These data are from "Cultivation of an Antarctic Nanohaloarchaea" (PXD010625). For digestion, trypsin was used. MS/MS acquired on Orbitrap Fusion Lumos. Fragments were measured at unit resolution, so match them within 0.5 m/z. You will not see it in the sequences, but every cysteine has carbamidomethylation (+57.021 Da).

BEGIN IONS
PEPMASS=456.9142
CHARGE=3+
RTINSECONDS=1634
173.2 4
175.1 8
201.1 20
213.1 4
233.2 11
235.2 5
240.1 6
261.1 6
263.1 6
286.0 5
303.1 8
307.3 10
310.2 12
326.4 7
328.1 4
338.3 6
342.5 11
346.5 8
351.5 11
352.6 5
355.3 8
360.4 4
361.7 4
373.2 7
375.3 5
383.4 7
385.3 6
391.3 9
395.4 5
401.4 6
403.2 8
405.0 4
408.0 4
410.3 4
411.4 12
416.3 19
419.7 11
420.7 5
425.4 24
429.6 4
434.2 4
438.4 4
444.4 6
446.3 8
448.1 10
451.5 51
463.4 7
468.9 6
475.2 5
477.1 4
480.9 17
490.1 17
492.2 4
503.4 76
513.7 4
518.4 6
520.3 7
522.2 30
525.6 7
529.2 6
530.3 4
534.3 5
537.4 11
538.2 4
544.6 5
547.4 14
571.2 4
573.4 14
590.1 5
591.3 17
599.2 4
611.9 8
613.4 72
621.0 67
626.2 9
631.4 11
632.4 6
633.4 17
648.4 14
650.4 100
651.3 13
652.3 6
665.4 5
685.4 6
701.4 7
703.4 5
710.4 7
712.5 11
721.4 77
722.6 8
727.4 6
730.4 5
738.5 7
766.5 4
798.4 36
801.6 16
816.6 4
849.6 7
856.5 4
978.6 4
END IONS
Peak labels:
175.1	y1+ +R
303.1	y2+ +Q
416.3	y3+ +L
503.4	y4+ +S
650.4	y5+ +F
721.4	y6+ +A
849.6	y7+ +K
978.6	y8+ +E
490.1	y8++
547.4	y9++ +D
621.0	y10++ +F
391.3	b3+ +KFD
520.3	b4+ +E
648.4	b5+ +K
633.4	y5-NH3+
480.9	y8-H2O++
611.9	y10-H2O++
631.4	b5-NH3+
351.5	b6-H2O++
651.3	y5+ iso1
722.6	y6+ iso1
ID: KFDEKAFSLQR - 99%
Mods: none; Chemical formula: C62H97N17O18; Calculated monoisotopic mass: 1367.7197 Da; Intensity explained: 42%; Backbone bonds with an ion: 10 of 10; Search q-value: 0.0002; Neutral mass: 1367.721 Da